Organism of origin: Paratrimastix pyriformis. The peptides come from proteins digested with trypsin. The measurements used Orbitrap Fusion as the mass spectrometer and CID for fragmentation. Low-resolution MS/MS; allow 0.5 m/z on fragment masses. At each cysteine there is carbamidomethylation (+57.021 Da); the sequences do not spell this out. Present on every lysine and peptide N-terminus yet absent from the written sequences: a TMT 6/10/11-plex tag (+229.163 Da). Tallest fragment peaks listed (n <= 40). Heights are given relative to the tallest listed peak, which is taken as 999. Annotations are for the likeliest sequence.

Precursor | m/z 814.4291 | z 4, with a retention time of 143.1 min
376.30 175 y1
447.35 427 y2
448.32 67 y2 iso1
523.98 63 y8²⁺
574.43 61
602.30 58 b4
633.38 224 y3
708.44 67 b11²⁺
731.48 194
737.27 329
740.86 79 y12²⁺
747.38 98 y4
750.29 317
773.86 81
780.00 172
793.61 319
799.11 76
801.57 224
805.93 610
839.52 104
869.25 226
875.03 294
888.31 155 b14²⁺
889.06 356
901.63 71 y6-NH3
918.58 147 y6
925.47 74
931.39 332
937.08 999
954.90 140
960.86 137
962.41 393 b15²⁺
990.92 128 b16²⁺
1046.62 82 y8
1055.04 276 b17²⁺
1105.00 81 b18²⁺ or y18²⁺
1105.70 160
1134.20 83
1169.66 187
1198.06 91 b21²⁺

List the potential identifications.
#1 AGPFGQIFRPDNFVFGQTGAGNNWAK	confident, 99%

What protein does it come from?
Tubulin beta chain (PAPYR_744, A0ABQ8UUD6), residues 78 to 103; it is shared, with other genes numbering 1.

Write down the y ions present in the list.
y1, y2, y3, y4, y6, y8 and y12.

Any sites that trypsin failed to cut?
None.

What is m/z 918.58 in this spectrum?
For m/z 918.58, the assignment is y6: the last 6 residues (GNNWAK), charge 1+.